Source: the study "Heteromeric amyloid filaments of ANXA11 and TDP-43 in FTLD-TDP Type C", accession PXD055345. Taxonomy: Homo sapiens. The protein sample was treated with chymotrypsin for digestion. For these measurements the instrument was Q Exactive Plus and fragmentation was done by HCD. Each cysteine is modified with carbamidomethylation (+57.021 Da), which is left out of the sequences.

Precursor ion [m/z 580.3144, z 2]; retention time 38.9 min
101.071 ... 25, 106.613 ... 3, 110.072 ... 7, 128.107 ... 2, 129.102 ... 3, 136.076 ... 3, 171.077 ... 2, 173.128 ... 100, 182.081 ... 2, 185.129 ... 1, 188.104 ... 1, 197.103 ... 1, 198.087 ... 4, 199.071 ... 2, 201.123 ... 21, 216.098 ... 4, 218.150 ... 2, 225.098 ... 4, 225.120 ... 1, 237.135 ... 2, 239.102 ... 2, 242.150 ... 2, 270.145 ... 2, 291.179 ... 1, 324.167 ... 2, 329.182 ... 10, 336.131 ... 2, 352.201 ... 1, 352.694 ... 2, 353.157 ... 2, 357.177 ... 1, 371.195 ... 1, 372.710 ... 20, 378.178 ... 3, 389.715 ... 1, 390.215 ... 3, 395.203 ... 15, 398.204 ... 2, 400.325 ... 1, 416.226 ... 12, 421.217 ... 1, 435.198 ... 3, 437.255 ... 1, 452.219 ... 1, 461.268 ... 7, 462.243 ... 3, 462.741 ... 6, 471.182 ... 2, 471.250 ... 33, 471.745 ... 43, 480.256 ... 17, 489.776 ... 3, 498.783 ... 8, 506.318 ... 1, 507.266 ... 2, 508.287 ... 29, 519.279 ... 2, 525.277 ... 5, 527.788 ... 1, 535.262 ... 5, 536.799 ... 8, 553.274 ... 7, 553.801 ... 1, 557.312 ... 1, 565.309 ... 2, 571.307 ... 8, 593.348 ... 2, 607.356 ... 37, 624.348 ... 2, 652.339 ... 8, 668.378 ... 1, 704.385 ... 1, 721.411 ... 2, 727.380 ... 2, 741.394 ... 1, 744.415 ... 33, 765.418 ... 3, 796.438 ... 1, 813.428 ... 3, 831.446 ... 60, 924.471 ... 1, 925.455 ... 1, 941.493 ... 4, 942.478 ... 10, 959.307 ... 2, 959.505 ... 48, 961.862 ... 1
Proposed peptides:
#1 SIQSHVIRGY (0.99)
PTMs: none
Calculated monoisotopic mass: 1158.6146 Da
Matched intensity: 88%
Bonds covered: 9 of 9
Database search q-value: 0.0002
Taxon: Homo sapiens
Order not shown by the fragments: none
Labelled peaks:
101.071: Imm-Q
110.072: Imm-H
136.076: Imm-Y
173.128: a2
182.081: y1
188.104: int. QS-CO
197.103: int. SH-CO
198.087: int. QS-H2O
201.123: b2
216.098: int. QS
225.098: int. SH
237.135: int. HV
239.102: y2
242.150: int. IQ
324.167: int. SHV
329.182: b3
353.157: int. QSH
372.710: y6++
378.178: y3-NH3
395.203: y3
398.204: b4-H2O
416.226: y7++
461.268: b8++
471.250: y8-H2O++
471.745: y8-NH3++
480.256: y8++
489.776: b9++
506.318: int. HVIR
508.287: y4
525.277: a5
527.788: y9-H2O++
535.262: b5-H2O
536.799: y9++
553.274: b5
571.307: precursor-H2O++
607.356: y5
624.348: a6
652.339: b6
744.415: y6
765.418: b7
813.428: y7-H2O
831.446: y7
941.493: y8-H2O
942.478: y8-NH3
959.505: y8